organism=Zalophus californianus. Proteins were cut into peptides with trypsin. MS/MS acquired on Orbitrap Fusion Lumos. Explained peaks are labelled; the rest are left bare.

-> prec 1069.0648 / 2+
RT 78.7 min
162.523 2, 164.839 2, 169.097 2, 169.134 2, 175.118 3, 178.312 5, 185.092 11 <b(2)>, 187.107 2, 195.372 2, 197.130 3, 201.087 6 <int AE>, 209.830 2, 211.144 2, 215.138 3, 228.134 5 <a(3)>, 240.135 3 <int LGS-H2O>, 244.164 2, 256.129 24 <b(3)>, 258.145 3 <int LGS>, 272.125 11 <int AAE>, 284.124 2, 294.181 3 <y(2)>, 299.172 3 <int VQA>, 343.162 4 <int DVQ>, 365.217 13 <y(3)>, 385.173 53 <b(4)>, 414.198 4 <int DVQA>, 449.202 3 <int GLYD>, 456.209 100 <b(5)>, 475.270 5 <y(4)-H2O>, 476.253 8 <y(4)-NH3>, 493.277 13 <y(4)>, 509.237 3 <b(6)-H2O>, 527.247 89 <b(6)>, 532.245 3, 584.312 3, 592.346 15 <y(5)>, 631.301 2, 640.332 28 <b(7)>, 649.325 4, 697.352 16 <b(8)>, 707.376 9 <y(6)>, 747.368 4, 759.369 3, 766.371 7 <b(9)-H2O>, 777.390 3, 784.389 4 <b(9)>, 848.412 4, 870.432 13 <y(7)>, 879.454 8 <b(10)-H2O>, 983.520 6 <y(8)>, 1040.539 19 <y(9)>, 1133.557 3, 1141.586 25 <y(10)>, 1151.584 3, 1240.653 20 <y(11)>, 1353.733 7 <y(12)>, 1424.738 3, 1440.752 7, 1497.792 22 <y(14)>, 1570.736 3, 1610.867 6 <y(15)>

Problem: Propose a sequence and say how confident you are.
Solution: (+42.01)-AAAEAALGSLVTGLYDVQAFK
How sure: almost certain, 99%

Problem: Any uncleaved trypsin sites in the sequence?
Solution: No site was missed.